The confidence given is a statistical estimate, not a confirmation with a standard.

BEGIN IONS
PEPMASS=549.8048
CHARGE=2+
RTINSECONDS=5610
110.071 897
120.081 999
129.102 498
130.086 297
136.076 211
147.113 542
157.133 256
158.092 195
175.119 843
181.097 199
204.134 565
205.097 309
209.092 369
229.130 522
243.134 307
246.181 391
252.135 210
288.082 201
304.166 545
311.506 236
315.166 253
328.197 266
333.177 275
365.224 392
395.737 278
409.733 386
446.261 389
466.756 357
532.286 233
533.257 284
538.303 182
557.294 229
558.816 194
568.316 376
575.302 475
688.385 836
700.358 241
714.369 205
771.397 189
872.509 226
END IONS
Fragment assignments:
  147.113 y1 +K
  204.134 y2 +G
  333.177 y3 +E
  446.261 y4 +L
  575.302 y5 +E
  688.385 y6 +L
  872.509 y8 +AL
  129.102 y1-H2O
  130.086 y1-NH3
  315.166 y3-H2O
  557.294 y5-H2O
  209.092 b2-H2O
Call: EPALLELEGK - confident, 99%
Mods: none
Molecular formula: C49H83N11O17
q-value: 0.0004
Protein match: Adenylyl cyclase-associated protein (CAP1, A0A0B8S0B1)
Organism: Sus scrofa
Neutral mass: 1097.595 Da
Order not shown by the fragments: E1-P2, A3-L4

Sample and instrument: The sample comes from Sus scrofa domesticus. Digestion enzyme: trypsin. The fragmentation method was HCD, and the measurements were made on Q Exactive HF.